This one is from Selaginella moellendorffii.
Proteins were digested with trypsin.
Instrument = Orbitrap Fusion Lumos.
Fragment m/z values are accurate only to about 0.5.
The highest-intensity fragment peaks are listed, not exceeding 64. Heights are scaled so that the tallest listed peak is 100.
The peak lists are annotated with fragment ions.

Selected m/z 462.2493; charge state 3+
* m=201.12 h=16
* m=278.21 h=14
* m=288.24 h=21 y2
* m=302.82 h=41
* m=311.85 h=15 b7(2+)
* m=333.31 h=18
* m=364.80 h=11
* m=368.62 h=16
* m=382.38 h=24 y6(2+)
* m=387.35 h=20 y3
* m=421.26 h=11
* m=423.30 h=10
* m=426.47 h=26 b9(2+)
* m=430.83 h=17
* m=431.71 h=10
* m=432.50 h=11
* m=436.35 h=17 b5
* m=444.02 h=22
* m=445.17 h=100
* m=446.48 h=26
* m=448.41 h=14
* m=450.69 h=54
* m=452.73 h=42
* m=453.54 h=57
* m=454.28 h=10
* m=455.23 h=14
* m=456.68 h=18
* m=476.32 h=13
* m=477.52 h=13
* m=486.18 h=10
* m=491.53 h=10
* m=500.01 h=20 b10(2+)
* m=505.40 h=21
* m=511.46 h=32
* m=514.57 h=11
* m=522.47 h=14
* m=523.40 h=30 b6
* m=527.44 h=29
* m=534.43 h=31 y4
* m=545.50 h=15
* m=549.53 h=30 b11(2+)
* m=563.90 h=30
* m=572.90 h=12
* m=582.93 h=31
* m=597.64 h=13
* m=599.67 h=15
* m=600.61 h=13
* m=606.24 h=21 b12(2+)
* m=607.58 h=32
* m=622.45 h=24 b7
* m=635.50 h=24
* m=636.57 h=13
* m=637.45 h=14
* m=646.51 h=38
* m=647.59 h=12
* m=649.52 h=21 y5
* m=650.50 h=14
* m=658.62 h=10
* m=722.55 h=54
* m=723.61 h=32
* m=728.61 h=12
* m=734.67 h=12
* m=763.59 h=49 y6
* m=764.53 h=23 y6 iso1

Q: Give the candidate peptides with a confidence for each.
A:
1. HGAAVSVNDFVIR: 99%